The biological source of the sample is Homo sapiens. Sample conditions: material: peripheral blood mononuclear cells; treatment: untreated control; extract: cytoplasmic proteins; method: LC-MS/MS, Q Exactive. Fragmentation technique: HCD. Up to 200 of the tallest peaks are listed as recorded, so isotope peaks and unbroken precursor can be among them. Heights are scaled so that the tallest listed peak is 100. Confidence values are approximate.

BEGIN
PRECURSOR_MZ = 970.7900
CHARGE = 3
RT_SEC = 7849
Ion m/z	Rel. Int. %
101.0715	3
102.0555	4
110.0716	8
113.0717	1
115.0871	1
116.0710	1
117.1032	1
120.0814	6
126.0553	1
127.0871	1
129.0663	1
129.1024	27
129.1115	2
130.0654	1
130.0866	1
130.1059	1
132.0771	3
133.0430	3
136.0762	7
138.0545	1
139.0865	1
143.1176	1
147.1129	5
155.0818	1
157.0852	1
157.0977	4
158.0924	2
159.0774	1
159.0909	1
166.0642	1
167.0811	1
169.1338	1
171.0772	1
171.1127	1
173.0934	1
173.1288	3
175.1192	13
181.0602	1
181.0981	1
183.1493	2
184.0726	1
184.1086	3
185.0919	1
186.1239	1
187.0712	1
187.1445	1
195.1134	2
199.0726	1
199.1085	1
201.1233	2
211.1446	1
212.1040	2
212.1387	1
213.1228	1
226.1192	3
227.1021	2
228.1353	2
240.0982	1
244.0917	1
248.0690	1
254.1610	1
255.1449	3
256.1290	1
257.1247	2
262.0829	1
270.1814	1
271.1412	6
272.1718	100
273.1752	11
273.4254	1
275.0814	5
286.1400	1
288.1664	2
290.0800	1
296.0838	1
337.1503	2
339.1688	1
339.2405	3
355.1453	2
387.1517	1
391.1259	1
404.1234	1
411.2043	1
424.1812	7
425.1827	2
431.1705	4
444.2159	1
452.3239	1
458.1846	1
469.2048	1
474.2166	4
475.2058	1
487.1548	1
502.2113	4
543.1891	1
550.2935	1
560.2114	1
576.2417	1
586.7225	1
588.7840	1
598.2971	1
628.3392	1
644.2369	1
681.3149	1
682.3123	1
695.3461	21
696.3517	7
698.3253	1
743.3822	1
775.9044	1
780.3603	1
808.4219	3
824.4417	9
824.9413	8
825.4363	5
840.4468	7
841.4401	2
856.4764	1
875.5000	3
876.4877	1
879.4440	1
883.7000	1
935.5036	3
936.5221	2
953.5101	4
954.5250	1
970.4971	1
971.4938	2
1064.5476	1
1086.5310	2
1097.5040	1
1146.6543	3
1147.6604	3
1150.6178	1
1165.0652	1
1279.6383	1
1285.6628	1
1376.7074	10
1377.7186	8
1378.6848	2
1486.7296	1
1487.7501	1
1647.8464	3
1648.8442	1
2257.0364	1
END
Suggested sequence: GVNC[Carbamidomethyl]ETSC[Carbamidomethyl]VQQPPC[Carbamidomethyl]FPLKIPPNDPR
Chance of being right: 90%
PTMs: carbamidomethylation on C4, carbamidomethylation on C8 and carbamidomethylation on C14
Molecular formula: C124H196N36O39S3
Theoretical neutral mass: 2909.3623 Da
Error: -4.8 ppm
Backbone bonds with an ion: 13 of 24
Precursor neutral mass: 2909.348 Da
Order not fixed by the main ion series: G1-V2, T6-Q11, P13-F15, P16-L17, P21-D23
Assigned peaks:
175.1192: y_1
272.1718: y_2
598.2971: y_5
695.3461: y_6
808.4219: y_7
936.5221: y_8
1146.6543: y_10
775.9044: y_13^2
1647.8464: y_14
824.4417: y_14^2
157.0977: b_2
271.1412: b_3
431.1705: b_4
560.2114: b_5
158.0924: y_1-17
254.1610: y_2-18
255.1449: y_2-17
339.1688: y_6-18^2
879.4440: y_15-18^2
139.0865: b_2-18
543.1891: b_5-17
644.2369: b_6-17
129.1024: a_2
183.1493: int. PL-28
184.1086: int. PN-28
195.1134: int. PP
211.1446: int. PL
212.1040: int. PN
226.1192: int. QP
228.1353: int. VQ
248.0690: int. SC[Carbamidomethyl]
257.1247: int. QQ
275.0814: int. NC[Carbamidomethyl]
290.0800: int. C[Carbamidomethyl]E
339.2405: int. PLK
355.1453: int. PPC[Carbamidomethyl]
391.1259: int. C[Carbamidomethyl]ET
404.1234: int. NC[Carbamidomethyl]E
424.1812: int. PPND
452.3239: int. PLKI
502.2113: int. PPC[Carbamidomethyl]F
101.0715: imm Q
102.0555: imm E
120.0814: imm F
133.0430: imm C(cam)
273.1752: y_2 13C
425.1827: int. PPND 13C
696.3517: y_6 13C
824.9413: y_14^2 13C
825.4363: y_14^2 13C2
1147.6604: y_10 13C
1648.8442: y_14 13C